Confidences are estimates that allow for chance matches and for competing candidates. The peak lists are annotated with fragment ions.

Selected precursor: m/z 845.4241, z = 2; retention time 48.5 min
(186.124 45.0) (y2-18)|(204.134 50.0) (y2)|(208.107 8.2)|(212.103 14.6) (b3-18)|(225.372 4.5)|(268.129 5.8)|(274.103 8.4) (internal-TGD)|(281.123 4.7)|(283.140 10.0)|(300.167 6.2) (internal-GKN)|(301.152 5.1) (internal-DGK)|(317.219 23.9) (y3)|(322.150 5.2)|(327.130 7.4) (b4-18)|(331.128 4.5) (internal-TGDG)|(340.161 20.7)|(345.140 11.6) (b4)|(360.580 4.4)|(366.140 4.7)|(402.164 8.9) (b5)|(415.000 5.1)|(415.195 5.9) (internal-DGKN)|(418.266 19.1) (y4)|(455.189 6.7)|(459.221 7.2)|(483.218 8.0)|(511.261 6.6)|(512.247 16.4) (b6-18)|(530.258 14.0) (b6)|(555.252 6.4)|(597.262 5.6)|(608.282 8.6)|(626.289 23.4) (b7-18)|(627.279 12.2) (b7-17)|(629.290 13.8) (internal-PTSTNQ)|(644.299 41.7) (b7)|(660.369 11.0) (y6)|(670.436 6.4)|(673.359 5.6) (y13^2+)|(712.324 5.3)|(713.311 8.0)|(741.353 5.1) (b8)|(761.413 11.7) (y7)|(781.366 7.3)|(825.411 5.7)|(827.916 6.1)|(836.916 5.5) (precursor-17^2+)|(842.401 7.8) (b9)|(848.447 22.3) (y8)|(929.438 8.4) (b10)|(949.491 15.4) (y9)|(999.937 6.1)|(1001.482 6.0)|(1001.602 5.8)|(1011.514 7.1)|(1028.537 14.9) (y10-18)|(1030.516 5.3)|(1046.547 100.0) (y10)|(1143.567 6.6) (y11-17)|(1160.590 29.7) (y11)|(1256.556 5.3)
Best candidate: ATGDGKNPTSTNQTLGK
Reliability: 99%
PTMs: none | Elemental formula: C68H116N22O28 | Monoisotopic mass: 1688.8329 Da | Bond coverage: 11 of 16 | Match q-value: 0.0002 | Source protein: Porin domain-containing protein (CT0893, Q8KE01) | Position in protein: 99-115 | Taxon: Chlorobaculum tepidum | Termini: one end was not made by the enzyme | Residues the ladder does not order: A1-D4, N12-Q13, G16-K17

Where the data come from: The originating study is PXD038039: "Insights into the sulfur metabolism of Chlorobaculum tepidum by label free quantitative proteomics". The sample was taken from Chlorobaculum tepidum TLS. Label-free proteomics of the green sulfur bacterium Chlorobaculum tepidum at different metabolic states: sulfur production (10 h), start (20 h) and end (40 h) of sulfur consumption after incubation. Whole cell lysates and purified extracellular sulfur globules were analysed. Sample details: material: whole cell lysate; time: 40 hours post incubation. Digest: trypsin. Tandem mass spectra were obtained by HCD.